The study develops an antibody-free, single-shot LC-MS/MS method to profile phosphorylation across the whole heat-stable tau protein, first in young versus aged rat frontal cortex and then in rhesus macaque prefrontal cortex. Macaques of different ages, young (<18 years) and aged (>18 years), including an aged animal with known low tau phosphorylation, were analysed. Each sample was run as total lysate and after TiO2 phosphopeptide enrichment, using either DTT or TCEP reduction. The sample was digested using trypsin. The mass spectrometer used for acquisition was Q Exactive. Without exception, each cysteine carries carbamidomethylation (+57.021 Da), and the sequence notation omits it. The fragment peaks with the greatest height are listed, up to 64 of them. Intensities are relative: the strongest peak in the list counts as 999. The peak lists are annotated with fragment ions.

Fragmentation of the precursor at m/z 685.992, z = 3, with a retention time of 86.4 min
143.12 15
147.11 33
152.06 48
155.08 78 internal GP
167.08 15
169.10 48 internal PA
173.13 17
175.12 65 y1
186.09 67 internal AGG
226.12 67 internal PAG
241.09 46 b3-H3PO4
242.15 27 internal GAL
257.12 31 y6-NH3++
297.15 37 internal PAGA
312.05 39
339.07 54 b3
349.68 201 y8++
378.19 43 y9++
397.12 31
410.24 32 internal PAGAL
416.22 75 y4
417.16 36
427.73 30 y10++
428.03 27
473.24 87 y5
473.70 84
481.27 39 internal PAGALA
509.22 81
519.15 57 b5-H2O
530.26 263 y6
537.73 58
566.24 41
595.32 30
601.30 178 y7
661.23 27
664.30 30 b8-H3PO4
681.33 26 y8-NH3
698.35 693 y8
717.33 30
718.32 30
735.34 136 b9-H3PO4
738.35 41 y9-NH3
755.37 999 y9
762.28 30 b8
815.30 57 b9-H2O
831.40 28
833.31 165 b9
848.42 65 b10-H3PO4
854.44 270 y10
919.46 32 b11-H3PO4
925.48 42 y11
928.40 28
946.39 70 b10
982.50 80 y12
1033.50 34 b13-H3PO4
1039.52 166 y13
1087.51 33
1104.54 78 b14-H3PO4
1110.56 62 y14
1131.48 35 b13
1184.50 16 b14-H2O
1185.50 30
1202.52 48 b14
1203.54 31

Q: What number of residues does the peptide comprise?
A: Residue count: 24.

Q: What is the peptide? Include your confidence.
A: NGS(+79.97)PTPAGALAGGAVGPAGGPGSR
Match confidence: 0.95